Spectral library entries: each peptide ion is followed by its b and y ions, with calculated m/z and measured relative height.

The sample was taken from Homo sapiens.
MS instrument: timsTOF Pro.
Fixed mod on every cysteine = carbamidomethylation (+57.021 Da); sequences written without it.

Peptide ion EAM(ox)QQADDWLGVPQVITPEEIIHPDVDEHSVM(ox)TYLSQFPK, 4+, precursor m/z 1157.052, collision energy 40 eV
391.234	100	y3
604.240	39	b5
606.325	54	y5
675.277	32	b6
719.409	46	y6
790.304	50	b7
791.882	70	y13²⁺
905.331	46	b8
1004.970	70	y17²⁺
1091.410	70	b9
1204.494	41	b10
1360.584	75	b12

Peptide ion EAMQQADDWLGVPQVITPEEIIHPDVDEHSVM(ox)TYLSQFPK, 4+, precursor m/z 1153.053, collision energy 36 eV
332.127	62	b3
588.245	49	b5
659.282	66	b6
791.882	86	y13²⁺
849.396	100	y14²⁺
1075.415	41	b9
1344.589	63	b12
1364.152	19	y23²⁺
1414.676	70	y24²⁺

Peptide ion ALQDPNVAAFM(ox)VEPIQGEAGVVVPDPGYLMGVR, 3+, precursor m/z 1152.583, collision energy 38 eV
313.187	17	b3
525.267	41	b5
552.779	77	y10²⁺
639.310	36	b6
651.847	72	y12²⁺
738.378	57	b7
738.397	31	y6
809.415	100	b8
858.443	51	y17²⁺
880.452	55	b9
892.471	33	y8
1007.498	50	y9
1027.521	48	b10
1104.551	35	y10
1174.556	11	b11
1203.619	45	y11
1215.114	63	y23²⁺

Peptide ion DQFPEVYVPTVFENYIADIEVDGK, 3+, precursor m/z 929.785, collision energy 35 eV
244.093	60	b2
319.161	82	y3
391.161	100	b3
418.230	32	y4
488.214	40	b4
547.272	34	y5
561.787	44	y10²⁺
617.257	48	b5
618.809	53	y11²⁺
660.356	41	y6
716.325	30	b6
756.864	19	y13²⁺
775.383	27	y7
806.399	53	y14²⁺
846.420	26	y8
879.388	24	b7
905.449	22	y16²⁺
954.983	44	y17²⁺
959.504	37	y9
978.457	38	b8
1036.515	24	y18²⁺
1176.557	12	b10
1199.097	27	y21²⁺
1236.611	10	y11
1365.653	33	y12

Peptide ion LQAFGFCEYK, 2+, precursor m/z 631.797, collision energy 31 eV
242.150	79	b2
313.187	41	b3
439.219	35	y3
517.277	25	b5
599.249	100	y4
746.318	46	y5
803.339	39	y6
950.408	58	y7
953.419	6	b8
1021.445	63	y8

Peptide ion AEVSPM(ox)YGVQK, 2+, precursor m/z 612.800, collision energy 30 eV
300.155	52	b3
387.187	100	b4
431.261	78	y4
594.325	70	y5
741.360	72	y6
794.339	85	b7
838.413	34	y7
851.360	39	b8
925.445	71	y8
950.429	57	b9
1024.513	57	y9

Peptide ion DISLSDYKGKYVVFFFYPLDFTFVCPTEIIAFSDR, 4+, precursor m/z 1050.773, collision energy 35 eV
290.146	48	y2
377.178	100	y3
524.246	59	y4
574.801	69	y10²⁺
595.283	28	y5
654.816	62	y11²⁺
704.350	44	y12²⁺
708.367	18	y6
777.885	56	y13²⁺
808.422	33	b14²⁺
821.452	56	y7
955.490	46	b16²⁺
1037.022	42	b17²⁺
1051.542	34	y9
1148.595	25	y10
1308.625	23	y11
1323.662	30	b22²⁺

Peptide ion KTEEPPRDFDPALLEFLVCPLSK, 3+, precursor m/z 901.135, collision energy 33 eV
347.229	60	y3
488.235	64	b4
604.312	28	y5
748.873	100	b13²⁺
869.936	6	b15²⁺
1129.562	73	b19²⁺

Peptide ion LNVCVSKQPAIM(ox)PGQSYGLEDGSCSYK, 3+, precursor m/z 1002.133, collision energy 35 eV
228.134	36	b2
327.203	59	b3
557.239	15	y4
586.302	49	b5
605.834	37	b11²⁺
673.334	44	b6
679.352	54	b12²⁺
701.292	18	y6
727.878	61	b13²⁺
801.429	46	b7
816.319	46	y7
820.418	44	b15²⁺
824.351	100	y15²⁺
929.487	70	b8
973.977	58	b18²⁺
1038.456	82	y19²⁺
1115.467	15	y10
1210.661	37	b11
1278.531	28	y11
1339.598	42	y24²⁺
1357.697	37	b12